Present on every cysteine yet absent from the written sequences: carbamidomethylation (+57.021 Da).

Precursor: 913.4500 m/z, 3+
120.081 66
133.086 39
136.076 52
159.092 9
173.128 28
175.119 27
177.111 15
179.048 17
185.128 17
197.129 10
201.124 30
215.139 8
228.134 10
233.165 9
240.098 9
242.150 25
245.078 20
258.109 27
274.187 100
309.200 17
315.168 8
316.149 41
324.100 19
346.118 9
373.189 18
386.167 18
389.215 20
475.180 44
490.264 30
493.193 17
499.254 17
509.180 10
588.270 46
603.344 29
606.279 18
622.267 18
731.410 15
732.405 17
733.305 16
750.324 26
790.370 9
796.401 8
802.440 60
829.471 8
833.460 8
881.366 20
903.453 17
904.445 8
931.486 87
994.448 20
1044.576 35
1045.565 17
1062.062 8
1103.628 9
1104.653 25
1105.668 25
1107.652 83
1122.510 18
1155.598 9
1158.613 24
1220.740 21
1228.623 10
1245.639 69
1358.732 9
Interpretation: YCGQLQMIQEQISNLEAQITDVR as its M+1 isotope [0.90]
Modified residues: only the fixed ones | Bond coverage: 19 of 22 | Taxon: Homo sapiens | Neutral mass: 2737.328 Da (M+1 peak)
Fragment ions: 136.076: immonium Y, 173.128: int. IS-CO, 175.119: y1, 197.129: int. IT-H2O, 201.124: int. IS, 215.139: int. IT, 228.134: int. NL, 240.098: int. QE-H2O, 242.150: int. QL, 258.109: int. QE, 274.187: y2, 315.168: int. ISN, 316.149: int. TDV, 324.100: b2, 346.118: int. CGQ, 373.189: int. LQM, 386.167: int. QEQ, 389.215: y3, 490.264: y4, 499.254: int. IQEQ, 509.180: b4, 603.344: y5, 622.267: b5, 731.410: y6, 733.305: b6-NH3, 750.324: b6, 802.440: y7, 881.366: b7, 931.486: y8, 994.448: b8, 1044.576: y9, 1122.510: b9, 1158.613: y10, 1228.623: y11-NH3, 1245.639: y11, 1358.732: y12

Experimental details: Sampled organism(s): Homo sapiens. Conditions of this sample: strain: RPE-1; material: cells; time: 8 h chase. The digesting enzyme was trypsin. Fragmentation used: HCD.